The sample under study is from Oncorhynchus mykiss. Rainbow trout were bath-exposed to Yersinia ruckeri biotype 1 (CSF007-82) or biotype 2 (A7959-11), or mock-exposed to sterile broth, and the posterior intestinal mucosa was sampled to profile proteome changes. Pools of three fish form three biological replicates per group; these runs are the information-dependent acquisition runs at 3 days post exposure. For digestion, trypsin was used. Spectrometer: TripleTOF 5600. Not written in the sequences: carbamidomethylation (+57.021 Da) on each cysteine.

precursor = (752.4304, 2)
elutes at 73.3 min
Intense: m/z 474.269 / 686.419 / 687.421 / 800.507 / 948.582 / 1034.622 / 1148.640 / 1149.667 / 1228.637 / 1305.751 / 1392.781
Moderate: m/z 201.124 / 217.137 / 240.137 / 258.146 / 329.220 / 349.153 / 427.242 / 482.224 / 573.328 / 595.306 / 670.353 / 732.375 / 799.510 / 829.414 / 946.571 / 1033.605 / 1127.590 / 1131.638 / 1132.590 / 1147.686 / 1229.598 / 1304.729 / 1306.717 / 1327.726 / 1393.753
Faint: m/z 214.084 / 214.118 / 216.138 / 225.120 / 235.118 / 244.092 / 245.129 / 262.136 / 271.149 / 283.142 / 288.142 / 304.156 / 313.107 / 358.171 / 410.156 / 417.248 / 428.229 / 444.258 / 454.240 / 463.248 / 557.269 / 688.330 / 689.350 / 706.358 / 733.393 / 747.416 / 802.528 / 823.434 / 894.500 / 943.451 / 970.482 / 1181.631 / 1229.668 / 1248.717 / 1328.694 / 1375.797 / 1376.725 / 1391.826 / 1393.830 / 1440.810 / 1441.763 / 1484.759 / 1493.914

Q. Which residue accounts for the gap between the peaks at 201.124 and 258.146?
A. Measured gap 57.022 versus residue mass 57.021: a match to glycine (G).

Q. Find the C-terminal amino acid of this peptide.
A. Arginine, R.

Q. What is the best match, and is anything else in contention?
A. ISGVNSFILVGLER [99%]

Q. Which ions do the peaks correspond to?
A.
- 304.156: y2
- 417.248: y3
- 474.269: y4
- 573.328: y5
- 686.419: y6
- 799.510: y7
- 946.571: y8
- 1033.605: y9
- 201.124: b2
- 258.146: b3
- 240.137: b3-H2O
- 688.330: b7-NH3
- 349.153: NSF internal
- 358.171: SGVN internal

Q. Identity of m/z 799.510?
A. The peak at m/z 799.510 is y7: the last 7 residues (ILVGLER), charge 1+.

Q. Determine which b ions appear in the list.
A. b2 and b3.